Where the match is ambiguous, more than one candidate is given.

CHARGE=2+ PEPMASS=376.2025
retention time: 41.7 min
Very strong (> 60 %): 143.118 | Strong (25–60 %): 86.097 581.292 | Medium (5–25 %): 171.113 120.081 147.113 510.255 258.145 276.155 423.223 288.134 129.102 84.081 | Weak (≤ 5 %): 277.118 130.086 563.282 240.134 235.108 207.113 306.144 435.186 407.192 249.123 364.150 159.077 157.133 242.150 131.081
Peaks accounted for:
ion	m/z
y(1)	147.113
y(2)	276.155
y(3)	423.223
y(4)	510.255
y(5)	581.292
b(2)	171.113
b(3)	242.150
y(1)-H2O	129.102
y(1)-NH3	130.086
y(2)-H2O	258.145
y(5)-H2O	563.282
a(2)	143.118
int(AS-CO)	131.081
int(AS)	159.077
int(SF-CO)	207.113
int(SF)	235.108
int(FE-CO)	249.123
int(FE)	277.118
int(ASF-H2O)	288.134
int(ASF)	306.144
int(SFE)	364.150
int(ASFE)	435.186
immonium K-NH3	84.081
immonium L/I	86.097
immonium F	120.081
Proposed peptides:
- GLASFEK, 99%
Formula: C34H54N8O11
Calculated monoisotopic mass: 750.3912 Da
Mass error: -1.0 ppm
Bond coverage: 5 of 6
Protein match: Orotidine 5'-phosphate decarboxylase (pyrF, D8DWV0)
Taxon: Segatella baroniae
Order not shown by the fragments: G1-L2

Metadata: The sample under study is from Segatella baroniae B14. Prevotella bryantii B14 was grown anaerobically with or without monensin (ethanol vehicle control) and sampled over 72 h for label-free proteomics. The design compares monensin-treated and control cultures across time points, with triplicate cultures. Conditions of this sample: strain: B14; material: cells; medium: M2-B. Protein cleavage by trypsin. Measured on Q Exactive HF (HCD).